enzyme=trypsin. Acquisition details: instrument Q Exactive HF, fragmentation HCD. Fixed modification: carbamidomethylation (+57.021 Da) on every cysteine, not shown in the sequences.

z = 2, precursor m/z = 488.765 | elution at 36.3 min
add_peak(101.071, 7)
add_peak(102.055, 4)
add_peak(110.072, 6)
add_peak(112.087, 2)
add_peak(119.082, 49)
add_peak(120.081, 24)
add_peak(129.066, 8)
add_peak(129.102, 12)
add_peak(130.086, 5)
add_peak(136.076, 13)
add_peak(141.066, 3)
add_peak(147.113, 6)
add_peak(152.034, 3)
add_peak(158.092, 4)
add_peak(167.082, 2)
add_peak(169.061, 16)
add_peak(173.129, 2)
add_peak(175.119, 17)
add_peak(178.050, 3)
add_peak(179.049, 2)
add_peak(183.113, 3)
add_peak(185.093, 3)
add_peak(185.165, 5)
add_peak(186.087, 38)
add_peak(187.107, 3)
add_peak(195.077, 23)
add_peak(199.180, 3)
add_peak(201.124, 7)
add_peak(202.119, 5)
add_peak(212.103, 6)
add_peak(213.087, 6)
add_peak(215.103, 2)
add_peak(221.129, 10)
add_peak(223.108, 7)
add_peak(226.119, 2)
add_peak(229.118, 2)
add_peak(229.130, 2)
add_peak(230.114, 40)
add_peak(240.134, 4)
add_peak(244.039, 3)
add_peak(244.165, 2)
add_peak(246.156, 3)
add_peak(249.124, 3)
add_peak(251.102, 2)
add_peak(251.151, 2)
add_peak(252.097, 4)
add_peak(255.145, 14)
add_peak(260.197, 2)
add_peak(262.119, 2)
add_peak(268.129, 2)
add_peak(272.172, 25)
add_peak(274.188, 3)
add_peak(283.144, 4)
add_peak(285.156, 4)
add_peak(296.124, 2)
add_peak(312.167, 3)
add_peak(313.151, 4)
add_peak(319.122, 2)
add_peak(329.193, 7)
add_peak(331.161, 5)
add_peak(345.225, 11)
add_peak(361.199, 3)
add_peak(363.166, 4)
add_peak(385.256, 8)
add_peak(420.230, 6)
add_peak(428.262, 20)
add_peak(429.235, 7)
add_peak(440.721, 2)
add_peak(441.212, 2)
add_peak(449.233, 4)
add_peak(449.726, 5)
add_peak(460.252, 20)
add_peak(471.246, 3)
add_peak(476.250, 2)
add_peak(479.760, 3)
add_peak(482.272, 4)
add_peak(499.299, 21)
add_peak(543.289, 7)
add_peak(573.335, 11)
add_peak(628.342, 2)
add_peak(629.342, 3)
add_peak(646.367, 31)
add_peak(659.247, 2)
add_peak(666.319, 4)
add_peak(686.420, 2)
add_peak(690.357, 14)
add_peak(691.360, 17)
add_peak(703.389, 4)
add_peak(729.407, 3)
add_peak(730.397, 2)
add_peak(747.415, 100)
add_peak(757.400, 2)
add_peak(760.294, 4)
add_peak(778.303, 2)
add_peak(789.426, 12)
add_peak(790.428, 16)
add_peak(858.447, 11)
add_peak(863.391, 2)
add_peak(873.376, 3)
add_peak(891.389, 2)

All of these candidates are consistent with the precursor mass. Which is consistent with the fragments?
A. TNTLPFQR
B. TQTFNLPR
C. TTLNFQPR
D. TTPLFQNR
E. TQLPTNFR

B fits best. Matched fragment ions of the b and y series: 1 for A, 8 for B, 2 for C, 1 for D and 3 for E.

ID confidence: 99%
Peak assignments: {"imm(Q)": 101.071, "imm(R-NH3)": 112.087, "imm(F)": 120.081, "y1-NH3": 158.092, "y1": 175.119, "a2": 202.119, "b2-H2O": 212.103, "b2-NH3": 213.087, "internal-TF-CO": 221.129, "b2": 230.114, "internal-TF": 249.124, "y2-NH3": 255.145, "internal-FN": 262.119, "y2": 272.172, "b3-H2O": 313.151, "b3": 331.161, "internal-TFN": 363.166, "y3": 385.256, "y7-H2O++": 429.235, "internal-TFNL": 476.250, "precursor-H2O++": 479.760, "y4-NH3": 482.272, "y4": 499.299, "y5-NH3": 629.342, "y5": 646.367, "y6-H2O": 729.407, "y6": 747.415, "y7-NH3": 858.447}